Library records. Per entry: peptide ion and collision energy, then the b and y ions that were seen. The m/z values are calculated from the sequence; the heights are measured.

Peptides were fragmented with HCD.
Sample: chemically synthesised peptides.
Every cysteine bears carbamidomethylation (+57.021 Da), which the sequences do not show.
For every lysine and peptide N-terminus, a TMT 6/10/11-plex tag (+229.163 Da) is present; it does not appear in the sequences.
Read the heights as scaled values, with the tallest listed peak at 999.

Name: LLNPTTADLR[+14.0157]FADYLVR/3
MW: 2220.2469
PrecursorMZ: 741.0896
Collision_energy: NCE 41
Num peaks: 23
175.119 849 y1
274.187 70 y2
343.254 679 b1
387.271 50 y3
456.338 450 b2
527.296 20 y8++
550.335 819 y4
570.381 749 b3
583.838 999 y9++
641.351 20 y10++
665.362 70 y5
667.434 20 b4
736.399 130 y6
768.482 40 b5
826.444 50 y14++
836.467 250 b13++
869.529 30 b6
883.467 290 y7
917.999 50 b14++
940.007 30 y16++
974.541 20 b15++
1024.075 10 b16++
1055.593 170 b8

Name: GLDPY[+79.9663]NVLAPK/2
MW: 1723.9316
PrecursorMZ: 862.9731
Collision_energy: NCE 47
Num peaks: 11
287.192 350 b1
376.276 280 y1
400.276 210 b2
473.328 539 y2
515.303 999 b3
544.366 110 y3
612.355 30 b4
657.450 30 y4
855.385 20 b5
969.428 50 b6
1068.496 20 b7

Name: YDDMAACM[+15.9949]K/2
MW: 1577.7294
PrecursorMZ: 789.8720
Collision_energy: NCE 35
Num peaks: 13
376.276 290 y1
393.234 240 b1
508.260 480 b2
523.311 30 y2
623.287 999 b3
683.342 50 y3
754.328 280 b4
825.365 310 b5
896.402 270 b6
956.456 50 y6
1056.433 120 b7
1071.483 20 y7
1186.510 20 y8

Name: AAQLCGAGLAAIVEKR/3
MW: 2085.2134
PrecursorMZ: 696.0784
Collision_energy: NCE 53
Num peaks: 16
175.119 320 y1
266.692 70 y2++
301.207 589 b1
331.213 10 y3++
372.244 689 b2
500.303 999 b3
532.377 120 y2
613.387 220 b4
661.419 20 y3
760.488 30 y4
773.418 80 b5
830.439 90 b6
901.476 60 b7
944.609 20 y6
958.498 100 b8
1015.646 20 y7